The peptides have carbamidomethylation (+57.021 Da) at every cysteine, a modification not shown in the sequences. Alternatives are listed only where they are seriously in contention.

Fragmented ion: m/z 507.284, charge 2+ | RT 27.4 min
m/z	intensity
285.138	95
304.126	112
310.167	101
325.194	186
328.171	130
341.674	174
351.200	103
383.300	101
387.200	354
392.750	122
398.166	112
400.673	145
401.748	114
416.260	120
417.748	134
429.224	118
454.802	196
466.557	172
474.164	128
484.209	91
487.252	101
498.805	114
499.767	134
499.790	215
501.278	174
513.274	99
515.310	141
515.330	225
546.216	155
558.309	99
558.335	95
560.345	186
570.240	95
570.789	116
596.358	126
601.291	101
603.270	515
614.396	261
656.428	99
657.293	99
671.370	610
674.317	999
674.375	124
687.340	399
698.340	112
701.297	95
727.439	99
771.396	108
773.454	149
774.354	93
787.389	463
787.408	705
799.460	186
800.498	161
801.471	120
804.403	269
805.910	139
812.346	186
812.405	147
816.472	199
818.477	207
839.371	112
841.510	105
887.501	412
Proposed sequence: LILATDPDR - 0.95
Molecular formula: C44H76N12O15; Monoisotopic mass: 1012.5553 Da; Share of listed intensity explained: 21%; Bonds covered: 4 of 8; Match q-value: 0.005; Source protein: DNA topoisomerase 1 (topA, A0A0H3CA12); Observed mass: 1012.553 Da; Order not fixed by the main ion series: T5-D6, P7-R9
Interpreted peaks: 387.200 y3, 484.209 y4-18, 603.270 y5, 657.293 y6-17, 674.317 y6, 787.389 y7

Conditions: Species: Caulobacter vibrioides NA1000. Protease for the digest: trypsin. Measurements were performed with timsTOF Pro as the instrument.